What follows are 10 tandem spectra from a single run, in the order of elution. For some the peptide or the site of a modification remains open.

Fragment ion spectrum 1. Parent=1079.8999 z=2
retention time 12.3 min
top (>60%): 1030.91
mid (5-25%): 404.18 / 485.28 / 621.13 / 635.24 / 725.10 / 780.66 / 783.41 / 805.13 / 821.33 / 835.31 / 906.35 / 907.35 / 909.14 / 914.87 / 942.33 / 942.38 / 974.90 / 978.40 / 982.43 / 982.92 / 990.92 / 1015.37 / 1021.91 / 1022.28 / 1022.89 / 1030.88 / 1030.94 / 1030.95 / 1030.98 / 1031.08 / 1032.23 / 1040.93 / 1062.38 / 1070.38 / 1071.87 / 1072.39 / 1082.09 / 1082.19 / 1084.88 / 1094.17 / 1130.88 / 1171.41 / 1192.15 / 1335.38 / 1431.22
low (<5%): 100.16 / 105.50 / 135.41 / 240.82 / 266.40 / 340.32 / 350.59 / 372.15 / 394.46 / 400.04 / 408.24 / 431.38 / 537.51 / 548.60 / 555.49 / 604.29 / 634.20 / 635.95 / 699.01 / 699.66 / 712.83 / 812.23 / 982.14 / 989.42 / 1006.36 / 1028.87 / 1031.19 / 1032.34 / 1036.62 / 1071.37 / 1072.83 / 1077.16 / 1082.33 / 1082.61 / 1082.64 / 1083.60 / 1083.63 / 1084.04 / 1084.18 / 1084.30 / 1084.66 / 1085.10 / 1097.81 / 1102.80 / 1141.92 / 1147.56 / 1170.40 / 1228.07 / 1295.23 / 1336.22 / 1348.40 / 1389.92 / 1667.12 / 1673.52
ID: no reliable match
Observed mass: 2157.785 Da

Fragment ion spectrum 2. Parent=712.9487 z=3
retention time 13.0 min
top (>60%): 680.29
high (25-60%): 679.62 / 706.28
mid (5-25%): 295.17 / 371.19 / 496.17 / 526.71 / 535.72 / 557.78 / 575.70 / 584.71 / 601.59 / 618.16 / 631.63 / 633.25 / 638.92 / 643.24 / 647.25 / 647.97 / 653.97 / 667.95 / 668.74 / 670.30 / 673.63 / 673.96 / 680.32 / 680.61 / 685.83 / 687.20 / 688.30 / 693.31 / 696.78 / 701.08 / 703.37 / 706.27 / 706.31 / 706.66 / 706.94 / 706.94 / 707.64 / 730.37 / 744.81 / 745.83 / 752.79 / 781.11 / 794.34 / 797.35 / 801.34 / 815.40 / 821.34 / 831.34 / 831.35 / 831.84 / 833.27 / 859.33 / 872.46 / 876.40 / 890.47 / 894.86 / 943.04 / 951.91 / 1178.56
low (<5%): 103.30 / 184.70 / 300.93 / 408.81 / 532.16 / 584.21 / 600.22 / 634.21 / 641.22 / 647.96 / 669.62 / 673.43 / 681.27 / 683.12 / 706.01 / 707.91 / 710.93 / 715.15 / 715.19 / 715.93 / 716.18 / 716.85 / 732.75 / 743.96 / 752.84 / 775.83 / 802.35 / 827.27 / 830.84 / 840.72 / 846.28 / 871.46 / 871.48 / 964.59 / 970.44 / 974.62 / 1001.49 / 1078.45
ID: unknown
Observed mass: 2135.824 Da

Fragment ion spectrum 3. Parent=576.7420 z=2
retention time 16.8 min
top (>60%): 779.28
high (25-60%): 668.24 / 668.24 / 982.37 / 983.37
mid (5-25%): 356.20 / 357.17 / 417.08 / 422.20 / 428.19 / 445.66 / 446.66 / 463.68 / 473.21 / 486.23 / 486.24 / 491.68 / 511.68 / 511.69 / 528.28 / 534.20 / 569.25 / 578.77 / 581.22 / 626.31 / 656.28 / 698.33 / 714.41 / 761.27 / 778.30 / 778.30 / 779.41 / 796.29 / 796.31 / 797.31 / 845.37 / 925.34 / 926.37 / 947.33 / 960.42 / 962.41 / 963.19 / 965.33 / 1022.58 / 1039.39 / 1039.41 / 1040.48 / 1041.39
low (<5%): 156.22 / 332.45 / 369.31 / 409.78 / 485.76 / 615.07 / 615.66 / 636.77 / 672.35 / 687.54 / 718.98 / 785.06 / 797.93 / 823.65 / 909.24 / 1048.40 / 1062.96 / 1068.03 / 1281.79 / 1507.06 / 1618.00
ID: LGGEQSYY(+79.97)R (50%); else LGGEQSY(+79.97)YR (45%)
Observed mass: 1151.469 Da
Labelled peaks (top candidate):
ion	m/z
y5-NH3	779.28
y4	668.24
y7 isotope	983.37
y7	982.37
y8-NH3 2+	511.68
y6	925.34
y7 2+	491.68
y8	1039.39
b4	357.17
y3	581.22
y7-NH3	965.33
y5-H2O	778.30
y5 isotope	797.31
y5	796.31

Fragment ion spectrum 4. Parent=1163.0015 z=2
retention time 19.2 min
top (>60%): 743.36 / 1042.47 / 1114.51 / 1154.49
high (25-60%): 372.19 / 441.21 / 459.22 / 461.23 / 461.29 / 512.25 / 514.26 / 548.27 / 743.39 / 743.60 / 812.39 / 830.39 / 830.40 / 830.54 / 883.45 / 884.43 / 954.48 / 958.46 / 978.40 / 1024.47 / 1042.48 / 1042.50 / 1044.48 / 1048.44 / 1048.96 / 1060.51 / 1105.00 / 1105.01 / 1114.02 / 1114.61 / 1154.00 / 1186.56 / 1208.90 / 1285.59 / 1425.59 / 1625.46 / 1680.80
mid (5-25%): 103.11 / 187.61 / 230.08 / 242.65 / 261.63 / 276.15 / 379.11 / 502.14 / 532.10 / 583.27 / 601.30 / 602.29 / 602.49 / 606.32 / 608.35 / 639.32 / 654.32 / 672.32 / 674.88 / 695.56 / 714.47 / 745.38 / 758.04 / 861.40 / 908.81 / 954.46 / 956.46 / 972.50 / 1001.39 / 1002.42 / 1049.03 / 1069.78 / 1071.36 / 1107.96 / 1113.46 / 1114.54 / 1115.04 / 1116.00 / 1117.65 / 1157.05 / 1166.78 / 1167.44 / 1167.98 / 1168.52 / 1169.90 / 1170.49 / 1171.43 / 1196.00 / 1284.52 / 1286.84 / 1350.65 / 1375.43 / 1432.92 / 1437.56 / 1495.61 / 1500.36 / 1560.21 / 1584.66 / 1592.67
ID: SAAAASAAAASAASGS(+79.97)PGPGEGSAGGEK (75%); else SAAAASAAAASAAS(+79.97)GSPGPGEGSAGGEK (10%)
Observed mass: 2323.988 Da
Labelled peaks (top candidate):
ion	m/z
parent-NH3 2+	1154.49
parent-H3PO4 2+ isotope	1114.51
b10	743.36
y12	1042.48
y5	461.23
b7-H2O	512.25
b11-H2O	812.39
y25 2+	1048.44
b5	372.19
y12-H2O	1024.47
b6-H2O	441.21
parent-H2O 2+	1154.00
y6	548.27
b11	830.40
parent-H3PO4 2+	1114.02
b6	459.22
y14-H3PO4	1168.52
y2	276.15
b8-H2O	583.27
b9-H2O	654.32
b9	672.32
b13-H2O	954.46
b8	601.30
y17	1495.61

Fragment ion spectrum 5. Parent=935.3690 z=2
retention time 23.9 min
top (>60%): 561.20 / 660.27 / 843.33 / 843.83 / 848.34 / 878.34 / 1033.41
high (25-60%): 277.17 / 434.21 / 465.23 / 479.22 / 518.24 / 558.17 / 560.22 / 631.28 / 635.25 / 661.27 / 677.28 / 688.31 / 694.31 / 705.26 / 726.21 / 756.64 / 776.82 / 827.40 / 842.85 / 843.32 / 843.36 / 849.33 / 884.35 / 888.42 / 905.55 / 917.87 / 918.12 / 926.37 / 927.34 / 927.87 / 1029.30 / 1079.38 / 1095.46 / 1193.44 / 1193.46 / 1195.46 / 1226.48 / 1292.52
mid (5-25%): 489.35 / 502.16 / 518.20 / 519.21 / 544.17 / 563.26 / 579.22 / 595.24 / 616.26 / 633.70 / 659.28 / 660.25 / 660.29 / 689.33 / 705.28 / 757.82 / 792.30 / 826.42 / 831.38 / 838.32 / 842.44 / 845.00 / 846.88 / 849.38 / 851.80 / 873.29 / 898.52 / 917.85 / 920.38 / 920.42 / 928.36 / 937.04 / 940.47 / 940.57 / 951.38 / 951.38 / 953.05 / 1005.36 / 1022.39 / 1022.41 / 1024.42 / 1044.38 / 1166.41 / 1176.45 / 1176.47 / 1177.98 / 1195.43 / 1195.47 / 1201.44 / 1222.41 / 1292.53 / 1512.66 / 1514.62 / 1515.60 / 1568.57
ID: NAN(+0.98)GGYVC(+57.02)NAC(+57.02)GLY(+79.97)QK (70%); else N(+0.98)ANGGYVC(+57.02)NAC(+57.02)GLY(+79.97)QK (5%)
Observed mass: 1868.723 Da
Labelled peaks (top candidate):
ion	m/z
y8	1033.41
y6	848.34
y15 2+	878.34
b6-NH3	561.20
y9	1193.44
y5	688.31
y4	631.28
y10	1292.52
b6-H2O	560.22
parent-H2O 2+	926.37
b7	677.28
y3	518.20
b10-NH3	1005.36
b7-H2O	659.28
b7-NH3	660.25
b10	1022.39
b9	951.38
b12-NH3	1222.41

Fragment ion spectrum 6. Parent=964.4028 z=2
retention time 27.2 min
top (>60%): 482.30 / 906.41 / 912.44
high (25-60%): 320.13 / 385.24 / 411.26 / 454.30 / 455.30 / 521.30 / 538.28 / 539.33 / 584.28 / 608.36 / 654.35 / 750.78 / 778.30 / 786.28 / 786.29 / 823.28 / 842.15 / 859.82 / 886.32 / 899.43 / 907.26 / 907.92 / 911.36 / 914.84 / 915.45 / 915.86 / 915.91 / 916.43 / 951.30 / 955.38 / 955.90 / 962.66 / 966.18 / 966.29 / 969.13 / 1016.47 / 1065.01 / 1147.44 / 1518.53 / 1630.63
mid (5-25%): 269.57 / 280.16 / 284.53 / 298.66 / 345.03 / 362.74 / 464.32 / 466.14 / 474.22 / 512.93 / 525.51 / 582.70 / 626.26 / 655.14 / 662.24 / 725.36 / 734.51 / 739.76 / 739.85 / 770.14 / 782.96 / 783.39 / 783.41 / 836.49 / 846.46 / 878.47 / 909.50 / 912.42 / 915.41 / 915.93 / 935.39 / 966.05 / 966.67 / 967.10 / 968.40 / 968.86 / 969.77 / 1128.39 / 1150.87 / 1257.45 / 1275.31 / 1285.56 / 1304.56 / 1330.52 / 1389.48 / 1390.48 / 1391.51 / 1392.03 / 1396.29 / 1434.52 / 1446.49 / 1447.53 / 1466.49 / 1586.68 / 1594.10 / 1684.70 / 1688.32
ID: PLSLAGDEETEC(+57.02)QSS(+79.97)PK (80%); else PLSLAGDEETEC(+57.02)QS(+79.97)SPK (20%)
Observed mass: 1926.791 Da
Labelled peaks (top candidate):
ion	m/z
b5	482.30
b9	912.44
int(LSLA)	385.24
parent-H2O 2+	955.38
y13-NH3 2+	750.78
b6-H2O	521.30
parent-H3PO4 2+ isotope	915.91
b4	411.26
y6	786.28
parent-NH3 2+	955.90
b7	654.35
y14	1630.63
a5	454.30
b6	539.33
y10-NH3	1257.45
y11 isotope	1390.48
y9-NH3	1128.39
y5	626.26
parent-H3PO4 2+	915.41
y11	1389.48
b3-H2O	280.16
b8	783.39
y12	1446.49
b15-H3PO4	1586.68

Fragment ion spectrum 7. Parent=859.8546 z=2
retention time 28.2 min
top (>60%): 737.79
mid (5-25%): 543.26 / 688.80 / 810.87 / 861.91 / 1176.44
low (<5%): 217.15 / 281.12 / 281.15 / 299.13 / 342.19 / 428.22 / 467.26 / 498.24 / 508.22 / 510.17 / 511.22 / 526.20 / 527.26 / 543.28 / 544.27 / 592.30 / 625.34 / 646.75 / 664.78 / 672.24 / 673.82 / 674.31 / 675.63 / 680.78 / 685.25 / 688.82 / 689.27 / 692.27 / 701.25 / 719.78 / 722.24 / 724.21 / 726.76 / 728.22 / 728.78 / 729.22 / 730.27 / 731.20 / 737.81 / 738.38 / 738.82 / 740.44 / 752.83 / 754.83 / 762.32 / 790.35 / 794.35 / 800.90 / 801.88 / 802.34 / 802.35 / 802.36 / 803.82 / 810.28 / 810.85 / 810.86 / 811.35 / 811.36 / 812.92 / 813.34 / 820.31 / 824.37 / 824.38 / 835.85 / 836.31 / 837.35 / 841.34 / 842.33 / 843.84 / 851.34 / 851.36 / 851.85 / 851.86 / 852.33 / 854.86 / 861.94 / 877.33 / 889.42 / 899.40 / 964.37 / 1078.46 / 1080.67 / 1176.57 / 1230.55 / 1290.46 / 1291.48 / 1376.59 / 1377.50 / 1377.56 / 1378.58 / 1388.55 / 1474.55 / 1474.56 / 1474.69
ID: LMPSNPDSGMYS(+79.97)PSR (70%); else LMPSNPDSGMYSPS(+79.97)R (30%)
Observed mass: 1717.695 Da
Labelled peaks (top candidate):
ion	m/z
y13 2+	737.79
y13-H3PO4 2+	688.80
y10	1176.44
b5	543.26
int(PSN)	299.13
y7	877.33
y10-H3PO4	1078.46
parent-H3PO4 2+ isotope	811.36
y8	964.37
y4-H3PO4	428.22
int(PSNPD)	511.22
parent-H3PO4 2+	810.86
b3	342.19
y13	1474.56
y13-H3PO4	1376.59
y13-H2O 2+	728.78
b8-H2O	824.37
y5-NH3	672.24
y4	526.20
y11	1290.46
b9	899.40
parent-NH3 2+	851.34
y6	820.31
y12	1377.50
y5	689.27

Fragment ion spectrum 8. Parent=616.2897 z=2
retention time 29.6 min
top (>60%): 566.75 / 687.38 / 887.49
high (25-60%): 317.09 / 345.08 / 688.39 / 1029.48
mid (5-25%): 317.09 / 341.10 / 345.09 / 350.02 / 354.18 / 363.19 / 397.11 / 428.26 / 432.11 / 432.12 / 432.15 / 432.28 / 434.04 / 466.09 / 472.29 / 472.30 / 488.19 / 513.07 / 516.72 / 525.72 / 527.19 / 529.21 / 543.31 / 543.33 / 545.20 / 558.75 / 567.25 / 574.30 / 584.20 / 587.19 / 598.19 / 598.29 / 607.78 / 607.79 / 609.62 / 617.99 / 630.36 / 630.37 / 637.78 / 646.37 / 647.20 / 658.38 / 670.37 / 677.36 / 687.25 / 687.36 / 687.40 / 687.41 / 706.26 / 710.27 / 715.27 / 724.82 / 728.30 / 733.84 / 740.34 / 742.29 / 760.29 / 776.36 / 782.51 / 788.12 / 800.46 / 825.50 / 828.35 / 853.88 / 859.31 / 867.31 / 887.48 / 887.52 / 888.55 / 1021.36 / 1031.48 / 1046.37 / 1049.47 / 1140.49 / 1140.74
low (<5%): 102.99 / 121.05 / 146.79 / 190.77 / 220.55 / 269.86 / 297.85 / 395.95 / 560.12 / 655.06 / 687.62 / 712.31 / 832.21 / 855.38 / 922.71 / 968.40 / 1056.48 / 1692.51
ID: TY(+79.97)SLGSALRPS (99%)
Calculated monoisotopic mass: 1230.5646 Da
Precursor mass error: +0.2 ppm
Observed mass: 1230.565 Da
Labelled peaks:
ion	m/z
y9	887.49
y7	687.38
b9	1029.48
a2	317.09
b2	345.09
y6	630.36
y5	543.33
parent-NH3 2+	607.78
b4	545.20
int(SALR)	428.26
b4-H2O	527.19
b3	432.11
y8	800.46
y4	472.29
b7-H2O	742.29
b5-H2O	584.20
b7	760.29
b8-H2O	855.38

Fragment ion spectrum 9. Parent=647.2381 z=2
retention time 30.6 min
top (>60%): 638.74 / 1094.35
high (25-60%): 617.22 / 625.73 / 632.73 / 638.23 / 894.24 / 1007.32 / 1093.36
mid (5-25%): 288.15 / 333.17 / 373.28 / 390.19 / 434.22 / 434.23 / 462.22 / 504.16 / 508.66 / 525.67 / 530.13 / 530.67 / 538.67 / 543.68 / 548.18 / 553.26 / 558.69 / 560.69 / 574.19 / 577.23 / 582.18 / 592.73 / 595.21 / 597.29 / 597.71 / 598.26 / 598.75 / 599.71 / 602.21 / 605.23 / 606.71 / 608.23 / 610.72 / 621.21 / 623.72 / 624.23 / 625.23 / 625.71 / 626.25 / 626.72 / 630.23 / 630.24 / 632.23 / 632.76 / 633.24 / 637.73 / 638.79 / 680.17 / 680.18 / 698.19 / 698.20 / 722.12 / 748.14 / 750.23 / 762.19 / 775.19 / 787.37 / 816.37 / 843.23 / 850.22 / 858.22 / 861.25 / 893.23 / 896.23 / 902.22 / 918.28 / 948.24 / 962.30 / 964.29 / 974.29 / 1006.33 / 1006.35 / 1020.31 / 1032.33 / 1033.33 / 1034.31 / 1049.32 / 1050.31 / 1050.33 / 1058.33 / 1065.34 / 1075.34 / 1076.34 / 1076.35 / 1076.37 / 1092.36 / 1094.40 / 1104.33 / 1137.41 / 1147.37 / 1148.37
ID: LSSSSDC(+57.02)S(+79.97)ENK (75%); else LSSSS(+79.97)DC(+57.02)SENK (15%); else LSSS(+79.97)SDC(+57.02)SENK (5%)
Observed mass: 1292.462 Da
Labelled peaks (top candidate):
ion	m/z
parent-NH3 2+	638.74
y9	1093.36
parent-H2O 2+	638.23
y9-NH3	1076.34
b9	1033.33
y9-H2O isotope	1076.35
a5	434.23
y9-H2O	1075.34
y8	1006.33
y3	390.19
b10 isotope	1148.37
parent-H3PO4 2+	598.26
b10	1147.37
b3	288.15
y9-NH3 2+	538.67
b6	577.23
y10-NH3 2+	582.18
b5	462.22

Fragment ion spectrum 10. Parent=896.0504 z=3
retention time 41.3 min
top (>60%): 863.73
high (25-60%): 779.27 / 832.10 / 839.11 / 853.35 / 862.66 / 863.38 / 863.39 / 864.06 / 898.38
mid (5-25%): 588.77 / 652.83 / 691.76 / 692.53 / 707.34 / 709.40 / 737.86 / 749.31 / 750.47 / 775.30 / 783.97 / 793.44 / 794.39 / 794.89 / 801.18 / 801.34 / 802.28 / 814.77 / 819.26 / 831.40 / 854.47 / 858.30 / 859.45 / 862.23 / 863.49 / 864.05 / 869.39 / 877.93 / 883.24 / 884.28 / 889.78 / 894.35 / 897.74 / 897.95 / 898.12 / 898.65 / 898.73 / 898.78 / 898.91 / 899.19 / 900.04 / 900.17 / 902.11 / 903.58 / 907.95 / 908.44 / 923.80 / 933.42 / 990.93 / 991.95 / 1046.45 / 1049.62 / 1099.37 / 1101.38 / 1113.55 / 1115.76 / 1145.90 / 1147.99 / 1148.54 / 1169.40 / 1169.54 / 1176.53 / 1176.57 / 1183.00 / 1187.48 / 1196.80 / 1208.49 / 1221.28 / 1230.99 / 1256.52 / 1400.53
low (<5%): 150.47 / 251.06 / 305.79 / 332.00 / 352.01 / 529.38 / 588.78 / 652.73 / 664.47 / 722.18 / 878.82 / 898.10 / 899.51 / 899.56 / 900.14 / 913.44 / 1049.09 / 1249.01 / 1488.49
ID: none found
Observed mass: 2685.129 Da

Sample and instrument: The sample comes from Homo sapiens. The sample: strain: HEK293T; material: cell lysate; extract: TiO2 phosphopeptide enrichment. Protease: trypsin.